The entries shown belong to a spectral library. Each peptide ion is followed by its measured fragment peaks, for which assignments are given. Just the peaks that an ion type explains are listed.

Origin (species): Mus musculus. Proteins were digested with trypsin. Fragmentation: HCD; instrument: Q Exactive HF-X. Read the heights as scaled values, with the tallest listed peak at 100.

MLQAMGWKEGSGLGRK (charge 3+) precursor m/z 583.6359
<pre>
217.137 100% (a2)
129.102 69% (y1-H2O)
744.375 51% (y14-NH3++)
688.857 49% (y13++)
752.887 38% (y14++)
803.438 38% (y8)
674.394 31% (y7)
147.113 30% (y1)
743.885 22% (y14-H2O++)
931.534 18% (y9)
809.437 17% (y15++)
373.188 17% (b3)
1174.621 9% (y11)
313.186 8% (int LQA)
</pre>
Posterior probability: 0.99

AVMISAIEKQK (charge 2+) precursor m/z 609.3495
<pre>
143.118 100% (a2)
171.113 96% (b2)
803.463 78% (y7)
302.153 65% (b3)
129.102 62% (y1-H2O)
104.053 62% (immonium M)
217.137 54% (int MI-CO)
86.097 44% (immonium L/I)
84.081 40% (immonium K-NH3)
173.129 37% (int IS-CO)
916.545 31% (y8)
524.297 27% (y9++)
1047.587 26% (y9)
201.124 18% (int IS)
258.144 17% (y2-NH3)
716.430 17% (y6)
245.132 16% (int MI)
532.310 16% (y4)
403.269 16% (y3)
458.778 12% (y8++)
84.045 10% (immonium E-H2O)
401.202 10% (int SAIE)
1030.556 10% (y9-NH3)
402.237 8% (y7++)
786.439 5% (y7-NH3)
</pre>
Posterior probability: 0.99

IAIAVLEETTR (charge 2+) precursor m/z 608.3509
<pre>
86.097 100% (immonium L/I)
185.128 68% (b2)
748.383 47% (y6)
918.489 47% (y8)
847.451 36% (y7)
157.134 32% (a2)
635.299 26% (y5)
298.212 20% (b3)
1031.571 16% (y9)
355.234 15% (int AIAV)
369.249 13% (b4)
284.196 11% (int IAV)
506.257 11% (y4)
256.166 10% (int AIA)
1102.609 7% (y10)
213.160 6% (int VL)
84.045 6% (immonium E-H2O)
377.215 6% (y3)
468.319 5% (b5)
341.256 4% (a4)
440.325 2% (a5)
900.481 1% (y8-H2O)
516.288 1% (y9++)
</pre>
Posterior probability: 0.99